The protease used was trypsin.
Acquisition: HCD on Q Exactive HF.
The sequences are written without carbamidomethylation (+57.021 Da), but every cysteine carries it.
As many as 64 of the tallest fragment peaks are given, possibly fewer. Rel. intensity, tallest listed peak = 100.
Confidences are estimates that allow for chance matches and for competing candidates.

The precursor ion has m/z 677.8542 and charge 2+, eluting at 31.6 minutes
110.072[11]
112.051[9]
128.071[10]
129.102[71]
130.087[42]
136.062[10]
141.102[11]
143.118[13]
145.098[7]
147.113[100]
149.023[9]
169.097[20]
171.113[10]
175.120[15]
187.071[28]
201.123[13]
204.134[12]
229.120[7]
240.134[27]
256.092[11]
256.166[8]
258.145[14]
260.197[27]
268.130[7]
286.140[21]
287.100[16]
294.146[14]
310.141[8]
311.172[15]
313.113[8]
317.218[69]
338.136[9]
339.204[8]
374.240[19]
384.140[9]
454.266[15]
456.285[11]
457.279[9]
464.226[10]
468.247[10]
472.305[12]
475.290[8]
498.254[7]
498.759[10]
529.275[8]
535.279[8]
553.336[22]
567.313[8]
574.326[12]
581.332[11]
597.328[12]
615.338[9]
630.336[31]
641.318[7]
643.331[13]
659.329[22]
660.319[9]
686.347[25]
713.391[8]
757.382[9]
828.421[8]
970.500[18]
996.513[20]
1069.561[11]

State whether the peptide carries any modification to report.
Negative.

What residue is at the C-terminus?
It is lysine (K).

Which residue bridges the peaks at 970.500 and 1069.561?
The separation is 99.061, consistent with valine (V) at residue mass 99.068.

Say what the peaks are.
immonium H: 110.072
y1-H2O: 129.102
y1-NH3: 130.087
y1: 147.113
b2: 187.071
internal-GVV: 256.166
a3: 258.145
y2: 260.197
b3-H2O: 268.130
b3: 286.140
y4-H2O: 457.279
y4: 475.290
y9^2: 535.279
y6: 713.391
y8: 970.500
y9: 1069.561

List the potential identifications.
  EGVVEQTHQSLK | 0.99

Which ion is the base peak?
m/z 147.113 is identified as y1, representing the last residue (K), charge 1+.

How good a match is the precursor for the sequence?
Error +3.7 ppm vs. calculated m/z 677.8517.

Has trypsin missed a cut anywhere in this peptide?
The peptide contains none.